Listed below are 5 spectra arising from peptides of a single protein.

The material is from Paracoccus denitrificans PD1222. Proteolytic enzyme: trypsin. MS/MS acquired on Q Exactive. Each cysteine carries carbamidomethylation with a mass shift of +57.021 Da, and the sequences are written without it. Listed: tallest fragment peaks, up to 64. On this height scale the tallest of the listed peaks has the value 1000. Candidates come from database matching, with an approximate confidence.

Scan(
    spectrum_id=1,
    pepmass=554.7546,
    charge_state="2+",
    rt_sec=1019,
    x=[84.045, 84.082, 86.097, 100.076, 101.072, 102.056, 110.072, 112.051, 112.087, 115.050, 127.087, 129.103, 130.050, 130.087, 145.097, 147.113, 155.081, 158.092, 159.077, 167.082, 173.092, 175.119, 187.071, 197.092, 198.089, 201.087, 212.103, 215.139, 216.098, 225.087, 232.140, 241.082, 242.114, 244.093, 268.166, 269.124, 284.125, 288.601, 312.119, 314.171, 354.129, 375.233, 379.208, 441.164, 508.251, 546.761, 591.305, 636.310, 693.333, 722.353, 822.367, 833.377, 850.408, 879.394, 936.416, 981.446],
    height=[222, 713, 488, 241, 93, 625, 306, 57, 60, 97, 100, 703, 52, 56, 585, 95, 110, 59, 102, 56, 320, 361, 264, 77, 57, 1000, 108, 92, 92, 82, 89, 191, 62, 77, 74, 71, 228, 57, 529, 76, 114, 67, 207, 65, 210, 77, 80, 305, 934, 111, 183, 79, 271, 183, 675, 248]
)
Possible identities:
1. ATGGEGGAEFGR (almost certain)
Interpreted peaks:
- E-H2O immonium, 84.045
- E immonium, 102.056
- R-NH3 immonium, 112.087
- a2, 145.097
- b2-H2O, 155.081
- y1-NH3, 158.092
- b2, 173.092
- y1, 175.119
- int. TGG-H2O, 198.089
- b3-H2O, 212.103
- int. TGG, 216.098
- y2, 232.140
- int. GGE, 244.093
- b4-H2O, 269.124
- y3, 379.208
- y4, 508.251
- y6, 636.310
- y7, 693.333
- y8, 822.367
- y9, 879.394
- y10, 936.416

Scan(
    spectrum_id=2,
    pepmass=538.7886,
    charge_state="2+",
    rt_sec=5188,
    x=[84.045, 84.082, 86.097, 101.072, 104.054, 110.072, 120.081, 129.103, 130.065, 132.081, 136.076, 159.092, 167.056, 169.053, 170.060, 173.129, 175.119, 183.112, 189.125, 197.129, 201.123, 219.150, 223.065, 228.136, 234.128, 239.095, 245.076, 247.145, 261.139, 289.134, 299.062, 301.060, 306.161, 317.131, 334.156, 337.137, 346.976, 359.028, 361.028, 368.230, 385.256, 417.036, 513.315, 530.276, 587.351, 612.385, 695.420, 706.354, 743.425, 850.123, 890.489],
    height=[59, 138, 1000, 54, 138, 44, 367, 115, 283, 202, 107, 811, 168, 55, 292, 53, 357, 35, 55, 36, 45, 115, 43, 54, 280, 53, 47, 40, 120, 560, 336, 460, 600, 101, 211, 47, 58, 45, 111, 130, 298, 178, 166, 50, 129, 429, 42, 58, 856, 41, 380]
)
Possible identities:
1. WFMVQPLR (almost certain)
Interpreted peaks:
- Q-NH3 immonium, 84.045
- L/I immonium, 86.097
- Q immonium, 101.072
- M immonium, 104.054
- F immonium, 120.081
- W immonium, 159.092
- y1, 175.119
- int. VQ, 228.136
- a2, 306.161
- b2, 334.156
- y3-NH3, 368.230
- y3, 385.256
- y4, 513.315
- p-NH3 2+, 530.276
- y5, 612.385
- y6, 743.425
- y7, 890.489

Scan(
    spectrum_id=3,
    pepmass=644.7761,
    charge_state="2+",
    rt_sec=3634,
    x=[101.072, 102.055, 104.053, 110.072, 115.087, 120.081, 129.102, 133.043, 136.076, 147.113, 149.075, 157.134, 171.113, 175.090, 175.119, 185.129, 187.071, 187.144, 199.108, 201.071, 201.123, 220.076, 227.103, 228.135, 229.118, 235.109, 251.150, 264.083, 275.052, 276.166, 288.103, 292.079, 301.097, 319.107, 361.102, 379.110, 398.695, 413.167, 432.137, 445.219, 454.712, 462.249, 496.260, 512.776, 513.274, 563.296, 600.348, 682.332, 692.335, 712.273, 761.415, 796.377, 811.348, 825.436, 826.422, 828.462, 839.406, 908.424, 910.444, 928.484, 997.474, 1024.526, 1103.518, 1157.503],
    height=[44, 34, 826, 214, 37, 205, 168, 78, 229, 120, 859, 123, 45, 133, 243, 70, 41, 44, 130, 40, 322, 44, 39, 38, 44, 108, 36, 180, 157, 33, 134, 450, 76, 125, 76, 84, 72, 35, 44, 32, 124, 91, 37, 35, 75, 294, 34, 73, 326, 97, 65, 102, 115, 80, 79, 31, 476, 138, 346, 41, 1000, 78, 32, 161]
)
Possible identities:
1. MCSAFETWTR (almost certain)
Interpreted peaks:
- E immonium, 102.055
- M immonium, 104.053
- F immonium, 120.081
- C(cam) immonium, 133.043
- y1, 175.119
- a2, 264.083
- y2, 276.166
- b2, 292.079
- int. CSA-H2O, 301.097
- int. CSA, 319.107
- b3-H2O, 361.102
- b3, 379.110
- b4-H2O, 432.137
- y3-NH3, 445.219
- y3, 462.249
- y4, 563.296
- y5, 692.335
- y6, 839.406
- y7, 910.444
- y8, 997.474
- y9, 1157.503

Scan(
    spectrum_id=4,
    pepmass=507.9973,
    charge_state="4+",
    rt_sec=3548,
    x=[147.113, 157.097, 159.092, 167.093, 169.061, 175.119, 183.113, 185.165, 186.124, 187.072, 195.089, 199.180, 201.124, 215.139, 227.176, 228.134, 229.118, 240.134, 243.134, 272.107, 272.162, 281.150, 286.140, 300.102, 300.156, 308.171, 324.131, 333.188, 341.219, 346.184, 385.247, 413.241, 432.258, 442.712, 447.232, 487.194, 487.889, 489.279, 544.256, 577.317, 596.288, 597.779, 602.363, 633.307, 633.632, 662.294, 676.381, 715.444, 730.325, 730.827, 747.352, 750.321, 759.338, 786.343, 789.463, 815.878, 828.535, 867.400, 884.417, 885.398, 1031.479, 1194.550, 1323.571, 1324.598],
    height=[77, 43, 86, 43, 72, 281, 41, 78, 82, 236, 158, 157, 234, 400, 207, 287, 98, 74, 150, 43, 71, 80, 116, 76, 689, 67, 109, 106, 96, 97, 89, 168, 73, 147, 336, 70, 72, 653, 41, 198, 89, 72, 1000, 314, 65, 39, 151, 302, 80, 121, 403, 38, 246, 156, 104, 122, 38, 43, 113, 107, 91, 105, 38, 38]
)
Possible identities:
1. IEGVIGHEYFHNWTGNR (almost certain)
Interpreted peaks:
- int. GV, 157.097
- W immonium, 159.092
- int. GH-CO, 167.093
- int. EG-H2O, 169.061
- y1, 175.119
- int. EG, 187.072
- int. GH, 195.089
- a2, 215.139
- b2, 243.134
- a3, 272.162
- int. EGV, 286.140
- b3, 300.156
- int. IGH, 308.171
- int. GHE, 324.131
- y3, 346.184
- y7 2+, 442.712
- y4, 447.232
- int. GHEY, 487.194
- y13 3+, 544.256
- y15 3+, 596.288
- y9 2+, 597.779
- y5, 633.307
- y10 2+, 662.294
- y6-NH3, 730.325
- y11 2+, 730.827
- y6, 747.352
- y12-H2O 2+, 750.321
- y12 2+, 759.338
- y13 2+, 815.878
- y7-NH3, 867.400
- y7, 884.417
- y15-NH3 2+, 885.398
- y8, 1031.479
- y9, 1194.550
- y10, 1323.571
Likely interfering peptide: LNLVAAM(ox)IR/2 at m/z 508.80, with b2 228.134, b3 341.219, y5 577.317, y6 676.381, y7 789.463

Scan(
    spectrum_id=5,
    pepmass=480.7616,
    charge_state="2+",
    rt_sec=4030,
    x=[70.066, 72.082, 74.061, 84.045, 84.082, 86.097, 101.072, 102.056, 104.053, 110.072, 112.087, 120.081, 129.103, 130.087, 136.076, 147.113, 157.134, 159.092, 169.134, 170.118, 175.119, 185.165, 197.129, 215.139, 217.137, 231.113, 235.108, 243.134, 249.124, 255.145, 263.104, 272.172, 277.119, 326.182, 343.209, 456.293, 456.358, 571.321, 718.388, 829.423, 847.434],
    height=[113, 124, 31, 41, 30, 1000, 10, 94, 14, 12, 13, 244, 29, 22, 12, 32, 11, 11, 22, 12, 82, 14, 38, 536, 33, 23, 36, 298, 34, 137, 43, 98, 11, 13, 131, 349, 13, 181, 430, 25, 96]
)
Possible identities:
1. LEFDLAPR (almost certain)
Interpreted peaks:
- P immonium, 70.066
- E-H2O immonium, 84.045
- L/I immonium, 86.097
- E immonium, 102.056
- R-NH3 immonium, 112.087
- F immonium, 120.081
- y1, 175.119
- a2, 215.139
- int. FD-CO, 235.108
- b2, 243.134
- int. EF-CO, 249.124
- y2-NH3, 255.145
- int. FD, 263.104
- y2, 272.172
- int. EF, 277.119
- y3-NH3, 326.182
- y3, 343.209
- y4, 456.293
- y5, 571.321
- y6, 718.388
- y7-H2O, 829.423
- y7, 847.434

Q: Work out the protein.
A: Aminopeptidase N (Pden_4053, A1B9C5).

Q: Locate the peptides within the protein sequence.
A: LEFDLAPR (22-29), IEGVIGHEYFHNWTGNR (280-296), ATGGEGGAEFGR (560-571), WFMVQPLR (723-730), MCSAFETWTR (800-809).

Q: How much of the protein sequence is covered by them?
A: 55 of 847 residues; coverage 6%.